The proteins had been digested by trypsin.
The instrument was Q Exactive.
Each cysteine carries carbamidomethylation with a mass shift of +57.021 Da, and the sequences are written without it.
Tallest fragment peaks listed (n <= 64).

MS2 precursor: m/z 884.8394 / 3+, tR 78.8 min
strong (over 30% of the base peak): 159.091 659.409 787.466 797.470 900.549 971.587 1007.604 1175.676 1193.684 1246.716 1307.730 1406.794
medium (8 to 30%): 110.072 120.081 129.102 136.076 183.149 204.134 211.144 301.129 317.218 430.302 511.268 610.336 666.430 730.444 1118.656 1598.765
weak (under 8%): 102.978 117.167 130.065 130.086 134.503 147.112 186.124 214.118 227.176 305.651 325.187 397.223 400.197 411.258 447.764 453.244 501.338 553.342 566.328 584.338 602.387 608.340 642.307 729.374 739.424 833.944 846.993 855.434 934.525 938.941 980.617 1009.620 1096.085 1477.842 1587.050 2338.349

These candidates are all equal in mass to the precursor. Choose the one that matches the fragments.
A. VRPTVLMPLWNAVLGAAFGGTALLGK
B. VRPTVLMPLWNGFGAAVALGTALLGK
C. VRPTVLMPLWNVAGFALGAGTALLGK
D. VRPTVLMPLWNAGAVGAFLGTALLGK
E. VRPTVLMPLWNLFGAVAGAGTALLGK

Choice C, VRPTVLMPLWNVAGFALGAGTALLGK. Matched b and y ion counts: 18 for A, 14 for B, 24 for C, 14 for D and 16 for E.

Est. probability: 99%
Peak labels:
797.470 b7
787.466 y9
1007.604 b9
1307.730 b11
159.091 Imm-W
1175.676 y13
1246.716 y14
1406.794 b12
900.549 y10
1193.684 b10
971.587 y11
659.409 y7
120.081 b2-NH3 2+
666.430 b6
511.268 int(PLWN)
730.444 y8
204.134 y2
129.102 y1-H2O
317.218 y3
183.149 int(PL-CO)
1118.656 y12
610.336 int(PLWNV)
430.302 y4
301.129 int(WN)
211.144 int(PL)
147.112 y1
447.764 b8 2+
602.387 y6
397.223 int(PLW)
186.124 y2-H2O
411.258 int(PTVL)
553.342 b5
1477.842 b13
130.086 y1-NH3
214.118 int(NV)
400.197 int(WNV)
739.424 b13 2+
501.338 y5
227.176 int(LL)